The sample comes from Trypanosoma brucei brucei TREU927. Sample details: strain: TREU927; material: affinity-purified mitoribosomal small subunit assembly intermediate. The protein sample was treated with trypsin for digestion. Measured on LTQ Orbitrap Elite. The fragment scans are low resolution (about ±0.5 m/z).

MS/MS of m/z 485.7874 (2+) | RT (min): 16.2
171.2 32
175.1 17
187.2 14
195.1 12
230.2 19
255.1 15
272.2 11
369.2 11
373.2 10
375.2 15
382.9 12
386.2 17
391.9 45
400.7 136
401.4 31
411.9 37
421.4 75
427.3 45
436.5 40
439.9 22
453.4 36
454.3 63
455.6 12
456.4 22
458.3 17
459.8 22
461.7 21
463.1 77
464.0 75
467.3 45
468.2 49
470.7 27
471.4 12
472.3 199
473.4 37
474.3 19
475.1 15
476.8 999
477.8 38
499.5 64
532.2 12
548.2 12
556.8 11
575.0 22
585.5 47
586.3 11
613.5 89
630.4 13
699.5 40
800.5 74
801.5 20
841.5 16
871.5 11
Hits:
- VATNLPTVR - 0.99
PTMs: none | Chemical formula: C42H75N13O13 | Intensity explained: 62% | Backbone bonds with an ion: 5 of 8 | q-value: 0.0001 | Protein's organism: Trypanosoma brucei | Observed mass: 969.560 Da | Residues the ladder does not order: P6-R9
Annotation:
parent-H2O^2+ 476.8
y4 472.3
y7^2+ 400.7
y7 800.5
b5 499.5
y4-H2O 454.3
y5 585.5
y8^2+ 436.5
y6 699.5
y4 13C 473.4
b2 171.2
y7 13C 801.5
y5 13C 586.3